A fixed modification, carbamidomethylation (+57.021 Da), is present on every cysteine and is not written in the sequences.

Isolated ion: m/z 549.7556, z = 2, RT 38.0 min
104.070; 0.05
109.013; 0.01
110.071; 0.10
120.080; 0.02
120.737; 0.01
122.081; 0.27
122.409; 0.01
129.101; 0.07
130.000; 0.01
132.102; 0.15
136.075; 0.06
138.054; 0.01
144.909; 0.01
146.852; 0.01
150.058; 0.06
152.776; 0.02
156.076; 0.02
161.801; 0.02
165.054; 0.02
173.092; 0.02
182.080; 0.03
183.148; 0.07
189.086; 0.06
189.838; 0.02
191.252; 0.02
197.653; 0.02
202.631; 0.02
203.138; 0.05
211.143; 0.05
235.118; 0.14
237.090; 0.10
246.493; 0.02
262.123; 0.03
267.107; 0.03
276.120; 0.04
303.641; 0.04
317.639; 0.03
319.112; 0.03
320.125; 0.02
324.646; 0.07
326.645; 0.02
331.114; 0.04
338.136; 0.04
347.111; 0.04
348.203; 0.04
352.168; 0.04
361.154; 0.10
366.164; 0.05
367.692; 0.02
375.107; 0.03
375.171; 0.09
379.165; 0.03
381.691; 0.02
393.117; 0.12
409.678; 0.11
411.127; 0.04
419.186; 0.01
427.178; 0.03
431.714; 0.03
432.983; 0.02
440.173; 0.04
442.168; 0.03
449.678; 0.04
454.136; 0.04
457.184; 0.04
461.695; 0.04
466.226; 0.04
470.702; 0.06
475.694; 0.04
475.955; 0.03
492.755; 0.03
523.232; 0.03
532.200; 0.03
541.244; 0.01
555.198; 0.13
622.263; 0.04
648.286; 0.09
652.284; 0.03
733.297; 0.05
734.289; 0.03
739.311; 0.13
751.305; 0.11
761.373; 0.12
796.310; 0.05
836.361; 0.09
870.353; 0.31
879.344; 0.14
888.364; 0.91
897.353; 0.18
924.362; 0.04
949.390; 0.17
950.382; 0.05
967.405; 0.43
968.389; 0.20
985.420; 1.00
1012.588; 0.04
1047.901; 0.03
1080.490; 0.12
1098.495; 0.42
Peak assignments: y1 150.058, y2 237.090, y3 338.136, y5 622.263, y6 751.305, y7 888.364, y8 985.420, b2 211.143, b3 348.203, b6 761.373, b7^2 431.714, y3-H2O 320.125, y4-H2O 457.184, y6-H2O 733.297, y7-H2O 870.353, y8-H2O 967.405, b8-H2O^2 466.226, a2 183.148, precursor-NH3^2 541.244, precursor 1098.495, internal TS 189.086, internal PH 235.118, internal HE 267.107, internal PHEFH 648.286, immonium H 110.071, immonium F 120.080
Possible peptides:
1. IPHEFHTSM	99%
Mods: none
Calculated monoisotopic mass: 1097.4964 Da
Explained intensity: 53%
Observed mass: 1097.497 Da
Residues whose order the peaks leave open: F5-H6

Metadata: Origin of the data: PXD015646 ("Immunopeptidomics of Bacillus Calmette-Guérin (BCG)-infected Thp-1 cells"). Sample conditions: organism: Homo sapiens infected with Mycobacterium bovis BCG; strain: THP-1; material: macrophage-like cells (PMA-differentiated); treatment: infection with BCG-GFP; extract: HLA class I-bound peptides (W6/32 immunoprecipitation); fraction: pooled odd HPLC fractions. The peptides were not produced by a protease digestion step. Run on Orbitrap Fusion Lumos.